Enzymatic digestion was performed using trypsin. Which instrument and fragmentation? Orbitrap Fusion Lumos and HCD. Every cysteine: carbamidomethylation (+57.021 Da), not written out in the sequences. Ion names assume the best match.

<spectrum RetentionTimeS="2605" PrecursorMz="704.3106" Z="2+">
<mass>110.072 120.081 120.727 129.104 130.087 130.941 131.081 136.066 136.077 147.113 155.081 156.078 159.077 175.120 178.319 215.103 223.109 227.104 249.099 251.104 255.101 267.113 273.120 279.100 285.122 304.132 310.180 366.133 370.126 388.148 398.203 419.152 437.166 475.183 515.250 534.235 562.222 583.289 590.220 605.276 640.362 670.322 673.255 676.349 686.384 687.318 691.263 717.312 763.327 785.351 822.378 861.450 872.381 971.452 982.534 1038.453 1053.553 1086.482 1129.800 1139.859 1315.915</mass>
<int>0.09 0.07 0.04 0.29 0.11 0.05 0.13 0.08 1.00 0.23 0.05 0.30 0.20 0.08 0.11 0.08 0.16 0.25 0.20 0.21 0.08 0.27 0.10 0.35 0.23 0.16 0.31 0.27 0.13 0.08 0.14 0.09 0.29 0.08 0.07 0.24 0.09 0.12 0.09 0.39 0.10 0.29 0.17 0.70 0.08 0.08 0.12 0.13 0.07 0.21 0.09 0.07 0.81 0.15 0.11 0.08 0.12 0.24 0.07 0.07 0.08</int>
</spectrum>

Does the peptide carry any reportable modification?
No, there is none to report.

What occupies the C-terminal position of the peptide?
H, histidine.

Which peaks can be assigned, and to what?
136.077 -> imm. Y, 872.381 -> y8, 279.100 -> int. YD, 156.078 -> y1, 670.322 -> y6, 437.166 -> b4, 366.133 -> int. SYD, 267.113 -> y2-H2O, 1086.482 -> y10, 285.122 -> y2, 785.351 -> y7, 251.104 -> int. SY, 159.077 -> b2, 223.109 -> int. SY-CO, 304.132 -> b3-H2O, 971.452 -> y9, 398.203 -> y3, 131.081 -> a2, 583.289 -> y5, 273.120 -> int. SGQ, 419.152 -> b4-H2O, 110.072 -> imm. H, 215.103 -> int. DV, 388.148 -> int. DSGQ

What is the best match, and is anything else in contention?
- ASYDVSDSGQLEH, probability 99%

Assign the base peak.
What appears at m/z 136.077 is imm. Y, namely the immonium ion of tyrosine.

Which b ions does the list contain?
b2 and b4.